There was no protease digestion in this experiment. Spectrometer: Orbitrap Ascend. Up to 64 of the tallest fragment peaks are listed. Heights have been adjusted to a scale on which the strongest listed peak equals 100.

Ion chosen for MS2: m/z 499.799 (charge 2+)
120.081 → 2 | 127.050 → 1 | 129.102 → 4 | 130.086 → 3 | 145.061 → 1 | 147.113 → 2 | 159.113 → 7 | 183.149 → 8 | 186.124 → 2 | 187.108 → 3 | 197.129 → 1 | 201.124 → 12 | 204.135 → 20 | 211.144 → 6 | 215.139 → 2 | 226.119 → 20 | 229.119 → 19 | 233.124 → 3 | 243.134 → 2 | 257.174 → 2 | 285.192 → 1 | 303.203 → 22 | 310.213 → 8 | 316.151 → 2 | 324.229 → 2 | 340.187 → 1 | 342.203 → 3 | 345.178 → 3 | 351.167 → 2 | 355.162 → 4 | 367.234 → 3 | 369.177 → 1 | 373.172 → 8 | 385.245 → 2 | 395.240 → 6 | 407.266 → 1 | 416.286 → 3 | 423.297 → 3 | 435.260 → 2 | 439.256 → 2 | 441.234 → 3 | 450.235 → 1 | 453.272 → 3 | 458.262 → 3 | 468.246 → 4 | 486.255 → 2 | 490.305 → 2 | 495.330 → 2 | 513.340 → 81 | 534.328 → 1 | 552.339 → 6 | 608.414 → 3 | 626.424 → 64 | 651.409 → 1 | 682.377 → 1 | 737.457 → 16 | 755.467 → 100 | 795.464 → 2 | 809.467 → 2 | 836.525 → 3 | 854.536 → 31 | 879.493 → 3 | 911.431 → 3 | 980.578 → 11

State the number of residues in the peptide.
10 residues.

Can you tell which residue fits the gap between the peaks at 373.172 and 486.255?
Delta = 113.083; match: leucine or isoleucine (L/I) (residue mass 113.084).

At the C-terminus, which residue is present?
Lysine, K.

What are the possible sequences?
1. GSVELPIVGK - high, 99%

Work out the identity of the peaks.
ion	m/z
b2-H2O	127.05
y1-H2O	129.10
y1-NH3	130.09
b2	145.06
y1	147.11
int(LP-CO)	183.15
y2-H2O	186.12
y2-NH3	187.11
int(VE-CO)	201.12
y2	204.14
int(LP)	211.14
int(EL-CO)	215.14
b3-H2O	226.12
int(VE)	229.12
int(EL)	243.13
y5²⁺	257.17
y3-H2O	285.19
y3	303.20
int(PIV)	310.21
int(SVE)	316.15
int(LPI)	324.23
int(ELP)	340.19
int(VEL)	342.20
a4	345.18
b4-H2O	355.16
int(PIVG)	367.23
b4	373.17
y4	416.29
int(LPIV)	423.30
int(VELP)	439.26
int(ELPI)	453.27
a5	458.26
b5-H2O	468.25
b5	486.26
y5	513.34
y6	626.42
y7-H2O	737.46
y7	755.47
b8	795.46
y8-H2O	836.53
y8	854.54